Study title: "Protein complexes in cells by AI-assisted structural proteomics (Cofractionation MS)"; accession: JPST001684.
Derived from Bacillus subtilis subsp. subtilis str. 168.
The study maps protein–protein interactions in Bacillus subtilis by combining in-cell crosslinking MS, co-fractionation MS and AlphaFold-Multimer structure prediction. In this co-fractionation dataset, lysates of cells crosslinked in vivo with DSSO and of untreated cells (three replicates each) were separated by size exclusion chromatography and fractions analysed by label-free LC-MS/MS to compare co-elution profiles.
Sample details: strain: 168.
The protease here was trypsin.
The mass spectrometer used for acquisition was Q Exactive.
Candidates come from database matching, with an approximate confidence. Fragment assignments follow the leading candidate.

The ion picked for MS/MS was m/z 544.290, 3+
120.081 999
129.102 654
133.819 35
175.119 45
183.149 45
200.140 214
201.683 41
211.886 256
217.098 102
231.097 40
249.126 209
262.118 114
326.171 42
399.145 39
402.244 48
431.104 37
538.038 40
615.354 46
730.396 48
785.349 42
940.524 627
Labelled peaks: [(175.119, "y1 +R"), (402.244, "y3 +NI"), (615.354, "y5 +NV"), (730.396, "y6 +D"), (940.524, "y8 +PL"), (262.118, "b2 +FN"), (200.140, "internal AK"), (231.097, "internal TE"), (326.171, "internal PLD"), (120.081, "imm. F")]
Peptide call: FNTEAKPLDNVNIR
Reliability: fairly confident
Next best: none found
PTMs: none
Chemical formula: C71H115N21O23
Protein's organism: Bacillus subtilis
Order not fixed by the main ion series: F1-N2, T3-K6, P7-L8, N10-V11, N12-I13